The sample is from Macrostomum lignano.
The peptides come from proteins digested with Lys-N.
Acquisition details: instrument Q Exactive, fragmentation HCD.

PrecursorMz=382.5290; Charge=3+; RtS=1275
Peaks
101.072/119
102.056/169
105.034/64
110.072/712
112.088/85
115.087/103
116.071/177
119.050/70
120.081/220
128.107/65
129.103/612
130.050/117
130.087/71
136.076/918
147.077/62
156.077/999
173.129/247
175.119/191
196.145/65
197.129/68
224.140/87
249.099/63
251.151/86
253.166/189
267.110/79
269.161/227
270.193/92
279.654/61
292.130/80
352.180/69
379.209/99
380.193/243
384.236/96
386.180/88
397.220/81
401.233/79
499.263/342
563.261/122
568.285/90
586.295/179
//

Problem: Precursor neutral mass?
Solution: First m/z − 1.00728, then × 3: 1144.565 Da.

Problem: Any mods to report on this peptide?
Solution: Modifications to report: none.

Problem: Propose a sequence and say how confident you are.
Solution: LRNDSYQLH 99%

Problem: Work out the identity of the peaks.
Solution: y1 at 156.077, y2 at 269.161, y3 at 397.220, b2 at 270.193, b3 at 384.236, b4 at 499.263, b5 at 586.295, y2-H2O at 251.151, y3-H2O at 379.209, y3-NH3 at 380.193, b2-NH3 at 253.166, b5-H2O at 568.285, internal-YQ at 292.130, internal-RND at 386.180, imm(Q) at 101.072, imm(H) at 110.072, imm(R-NH3) at 112.088, imm(Y) at 136.076

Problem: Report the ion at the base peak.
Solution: The peak at m/z 156.077 is y1: the last residue (H), charge 1+.

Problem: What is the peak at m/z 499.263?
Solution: Assignment for m/z 499.263: b4, i.e. the first 4 residues (LRND), charge 1+.

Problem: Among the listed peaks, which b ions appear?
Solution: b2, b3, b4 and b5.

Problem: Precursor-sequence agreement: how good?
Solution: We calculate m/z 382.5281, so the error is +2.3 ppm.